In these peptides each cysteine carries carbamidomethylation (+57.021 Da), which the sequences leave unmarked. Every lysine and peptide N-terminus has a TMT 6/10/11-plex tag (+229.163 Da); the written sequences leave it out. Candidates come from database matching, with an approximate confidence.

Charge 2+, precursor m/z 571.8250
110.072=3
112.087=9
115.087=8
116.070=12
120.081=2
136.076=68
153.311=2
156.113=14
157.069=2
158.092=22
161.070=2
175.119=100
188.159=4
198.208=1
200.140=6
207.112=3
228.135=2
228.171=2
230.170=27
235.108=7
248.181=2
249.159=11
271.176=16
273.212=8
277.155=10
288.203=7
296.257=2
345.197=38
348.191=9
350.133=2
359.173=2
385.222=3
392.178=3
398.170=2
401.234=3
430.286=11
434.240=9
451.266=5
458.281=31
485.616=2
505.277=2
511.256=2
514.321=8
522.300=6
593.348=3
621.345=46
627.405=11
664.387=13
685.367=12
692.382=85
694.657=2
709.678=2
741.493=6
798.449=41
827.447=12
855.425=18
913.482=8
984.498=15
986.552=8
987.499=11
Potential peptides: {"DIYAYLR": "confident"}
PTMs: only the fixed ones; Theoretical neutral mass: 1141.6334 Da; Precursor error: +1.7 ppm; Bonds covered: 6 of 6; Species: Homo sapiens; Neutral mass: 1141.635 Da; Order not shown by the fragments: none
Fragment matches:
110.072=3 = unassigned
112.087=9 = immonium R-17
115.087=8 = unassigned
116.070=12 = unassigned
120.081=2 = unassigned
136.076=68 = immonium Y
153.311=2 = unassigned
156.113=14 = unassigned
157.069=2 = unassigned
158.092=22 = y1-17
161.070=2 = unassigned
175.119=100 = y1
188.159=4 = unassigned
198.208=1 = unassigned
200.140=6 = unassigned
207.112=3 = int(YA-28)
228.135=2 = unassigned
228.171=2 = unassigned
230.170=27 = whole tag
235.108=7 = int(YA)
248.181=2 = unassigned
249.159=11 = int(IY-28)
271.176=16 = y2-17
273.212=8 = unassigned
277.155=10 = int(IY)
288.203=7 = y2
296.257=2 = unassigned
345.197=38 = b1
348.191=9 = int(IYA)
350.133=2 = unassigned
359.173=2 = unassigned
385.222=3 = unassigned
392.178=3 = unassigned
398.170=2 = int(YAY)
401.234=3 = unassigned
430.286=11 = a2
434.240=9 = y3-17
451.266=5 = y3
458.281=31 = b2
485.616=2 = unassigned
505.277=2 = y4-17
511.256=2 = int(IYAY)
514.321=8 = unassigned
522.300=6 = y4
593.348=3 = a3
621.345=46 = b3
627.405=11 = unassigned
664.387=13 = a4
685.367=12 = y5
692.382=85 = b4
694.657=2 = unassigned
709.678=2 = unassigned
741.493=6 = unassigned
798.449=41 = y6
827.447=12 = unassigned
855.425=18 = unassigned
913.482=8 = unassigned
984.498=15 = unassigned
986.552=8 = unassigned
987.499=11 = unassigned

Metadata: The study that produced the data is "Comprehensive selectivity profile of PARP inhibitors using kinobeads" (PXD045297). Sampled organism(s): Homo sapiens. Conditions of this sample: material: lysate mix of HEK293, K-562, HepG2 cells and placenta; method: kinobeads pull-down, TMT labelled. Proteolytic enzyme: trypsin.